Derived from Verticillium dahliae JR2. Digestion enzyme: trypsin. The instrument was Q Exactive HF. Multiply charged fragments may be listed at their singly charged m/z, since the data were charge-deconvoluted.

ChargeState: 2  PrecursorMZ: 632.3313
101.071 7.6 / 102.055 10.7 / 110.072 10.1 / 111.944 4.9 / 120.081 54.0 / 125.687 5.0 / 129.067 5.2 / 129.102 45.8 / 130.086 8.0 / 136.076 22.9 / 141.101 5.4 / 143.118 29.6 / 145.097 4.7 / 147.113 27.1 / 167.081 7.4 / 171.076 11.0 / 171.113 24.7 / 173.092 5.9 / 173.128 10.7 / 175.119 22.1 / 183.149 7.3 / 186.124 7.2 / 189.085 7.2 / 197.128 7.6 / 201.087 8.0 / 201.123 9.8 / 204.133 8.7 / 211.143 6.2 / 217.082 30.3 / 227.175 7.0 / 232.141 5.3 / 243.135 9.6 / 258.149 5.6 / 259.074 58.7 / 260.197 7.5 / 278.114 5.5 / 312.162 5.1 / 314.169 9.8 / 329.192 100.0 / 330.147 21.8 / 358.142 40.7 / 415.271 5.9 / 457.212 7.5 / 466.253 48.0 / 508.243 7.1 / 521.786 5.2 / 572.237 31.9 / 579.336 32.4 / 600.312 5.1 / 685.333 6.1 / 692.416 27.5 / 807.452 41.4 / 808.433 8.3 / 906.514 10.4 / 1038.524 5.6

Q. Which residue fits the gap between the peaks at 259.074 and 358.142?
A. The separation is 99.068, consistent with valine (V) at residue mass 99.068.

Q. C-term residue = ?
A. Arginine, R.

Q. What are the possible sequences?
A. (pyro)-QM(ox)VVDILHPGR
Chance of being right: 0.99

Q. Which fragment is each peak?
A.
- y(1), 175.12
- y(2), 232.14
- y(3), 329.19
- y(4), 466.25
- y(5), 579.34
- y(6), 692.42
- y(7), 807.45
- y(8), 906.51
- b(2), 259.07
- b(3), 358.14
- b(4), 457.21
- b(5), 572.24
- y(3)-NH3, 312.16
- b(9)-NH3++, 508.24
- a(3), 330.15
- internal IL, 227.18
- internal VVD, 314.17
- imm(Q), 101.07
- imm(H), 110.07

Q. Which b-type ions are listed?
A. b2, b3, b4 and b5.

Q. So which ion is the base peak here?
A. The signal at m/z 329.192 corresponds to y(3), namely the last 3 residues (PGR), charge 1+.

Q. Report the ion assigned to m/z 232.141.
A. At m/z 232.141: y(2), corresponding to the last 2 residues (GR), charge 1+.